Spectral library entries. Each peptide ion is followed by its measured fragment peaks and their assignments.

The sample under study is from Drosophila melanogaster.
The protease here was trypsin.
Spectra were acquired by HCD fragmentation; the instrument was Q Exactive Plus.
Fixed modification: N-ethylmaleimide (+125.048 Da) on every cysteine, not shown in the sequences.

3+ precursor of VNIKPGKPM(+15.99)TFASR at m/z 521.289
pic 110.072 / 1051
pic 120.081 / 837 [F immonium]
pic 129.103 / 5199
pic 130.087 / 451
pic 136.076 / 1105
pic 137.104 / 559
pic 137.117 / 1823
pic 147.113 / 929
pic 149.045 / 478
pic 155.127 / 1093
pic 167.056 / 1505
pic 169.097 / 875
pic 173.129 / 1035
pic 175.119 / 868 [y1]
pic 185.128 / 745
pic 186.124 / 918 [a2]
pic 197.092 / 698 [b2-NH3]
pic 200.140 / 636
pic 201.087 / 474
pic 201.124 / 610
pic 214.119 / 5241 [b2]
pic 217.101 / 802
pic 242.187 / 995
pic 245.096 / 597
pic 283.177 / 1222 [internal KPG]
pic 299.062 / 4253
pic 301.059 / 2216
pic 327.203 / 936 [b3]
pic 345.977 / 455
pic 358.107 / 605
pic 359.029 / 448
pic 360.029 / 497
pic 412.558 / 469 [y11+++]
pic 413.200 / 1138 [y7++]
pic 415.036 / 450
pic 415.735 / 451
pic 416.038 / 1264
pic 417.035 / 1084
pic 420.727 / 687
pic 429.732 / 613
pic 437.260 / 1845
pic 477.247 / 480 [y8++]
pic 488.266 / 1532 [y13+++]
pic 499.753 / 517
pic 499.957 / 930 [precursor-CH4SO+++]
pic 500.291 / 1076 [precursor-CH4SO+++ 13C]
pic 505.760 / 456 [y9++]
pic 527.281 / 470
pic 554.285 / 9999 [y10++]
pic 581.306 / 651 [y5]
pic 586.333 / 783 [y11-CH4SO++]
pic 618.333 / 2537 [y11++]
pic 656.324 / 472
pic 674.874 / 628 [y12++]
pic 675.377 / 666 [y12++ 13C]
pic 727.361 / 741
pic 761.395 / 805 [y7-CH4SO]
pic 781.434 / 631 [precursor++]
pic 798.400 / 1158
pic 811.362 / 540
pic 825.394 / 1636 [y7]
pic 844.405 / 894
pic 906.461 / 462
pic 1107.565 / 500 [y10]
Assignment confidence: 99%

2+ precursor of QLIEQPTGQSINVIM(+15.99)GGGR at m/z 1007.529
pic 155.857 / 500
pic 197.129 / 612
pic 214.155 / 1127 [a2]
pic 228.135 / 1294 [internal IN]
pic 240.098 / 755 [internal EQ-H2O]
pic 242.150 / 2524 [b2]
pic 243.134 / 1134 [internal IE]
pic 258.108 / 1092 [internal EQ]
pic 338.208 / 1227 [b3-NH3]
pic 342.178 / 2286
pic 346.184 / 1448 [y4]
pic 355.234 / 2163 [b3]
pic 371.193 / 1333 [internal IEQ]
pic 391.198 / 956
pic 427.267 / 558
pic 466.267 / 912 [b4-H2O]
pic 467.248 / 951 [b4-NH3]
pic 484.277 / 1672 [b4]
pic 493.220 / 1373 [y5]
pic 499.252 / 644
pic 501.304 / 826
pic 594.325 / 1184 [b5-H2O]
pic 595.310 / 583 [b5-NH3]
pic 606.303 / 1714 [y6]
pic 612.336 / 2018 [b5]
pic 627.296 / 525
pic 701.860 / 2376 [y14++]
pic 705.371 / 502 [y7]
pic 745.363 / 913
pic 756.896 / 697
pic 765.886 / 809 [y15++]
pic 781.835 / 583
pic 793.348 / 2527
pic 810.459 / 532
pic 819.415 / 1758 [y8]
pic 857.398 / 1142
pic 857.897 / 1333
pic 859.404 / 670
pic 932.503 / 763 [y9]
pic 954.453 / 613
pic 955.451 / 634
pic 966.525 / 699
pic 990.005 / 600
pic 994.968 / 709
pic 998.520 / 2732 [precursor-H2O++]
pic 1019.532 / 1625 [y10]
pic 1139.528 / 1102
pic 1140.508 / 568
pic 1147.594 / 717 [y11]
pic 1192.552 / 887
pic 1196.545 / 864
pic 1204.612 / 1327 [y12]
pic 1288.578 / 834
pic 1305.660 / 736 [y13]
pic 1338.719 / 1959 [y14-CH4SO]
pic 1385.693 / 518 [y14-NH3]
pic 1402.713 / 9999 [y14]
pic 1435.782 / 1074
pic 1498.667 / 821
pic 1513.757 / 507 [y15-NH3]
pic 1530.773 / 1504 [y15]
pic 1562.660 / 3073
pic 1585.690 / 712
pic 1659.812 / 1468 [y16]
Assignment confidence: 99%

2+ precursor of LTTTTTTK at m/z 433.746
pic 63.434 / 349
pic 63.436 / 1745
pic 70.066 / 807
pic 71.086 / 446
pic 72.082 / 495
pic 74.061 / 1008 [T immonium]
pic 84.045 / 482
pic 84.082 / 4658 [K-NH3 immonium]
pic 86.097 / 9999 [L/I immonium]
pic 87.056 / 351
pic 90.095 / 886
pic 91.058 / 309
pic 98.985 / 1904
pic 102.056 / 651
pic 110.072 / 1261
pic 120.081 / 432
pic 125.108 / 269
pic 129.103 / 3105 [y1-H2O]
pic 130.087 / 344 [y1-NH3]
pic 137.117 / 840
pic 142.123 / 1233
pic 147.113 / 748 [y1]
pic 152.107 / 583
pic 155.118 / 301
pic 155.127 / 517
pic 157.134 / 373
pic 169.134 / 600
pic 171.113 / 473
pic 175.119 / 914
pic 185.092 / 329 [internal TT-H2O]
pic 185.128 / 818
pic 187.144 / 3845 [a2]
pic 197.129 / 558 [b2-H2O]
pic 203.103 / 576 [internal TT]
pic 208.954 / 603
pic 210.950 / 850
pic 215.139 / 2705 [b2]
pic 248.161 / 456 [y2]
pic 262.176 / 449
pic 263.160 / 332
pic 298.177 / 275 [b3-H2O]
pic 345.225 / 511
pic 349.209 / 310 [y3]
pic 359.193 / 1697
pic 363.023 / 660
pic 387.188 / 323
pic 390.237 / 346
pic 415.036 / 360
pic 415.735 / 1087
pic 421.215 / 421
pic 424.742 / 448 [precursor-H2O++]
pic 426.887 / 1121
pic 427.222 / 666
pic 450.256 / 430 [y4]
pic 492.238 / 292
pic 547.284 / 424
pic 548.775 / 371
pic 551.305 / 807 [y5]
pic 584.297 / 530
pic 652.352 / 3925 [y6]
pic 661.328 / 321
pic 717.376 / 333
pic 753.399 / 1593 [y7]
pic 763.384 / 272
Assignment confidence: 99%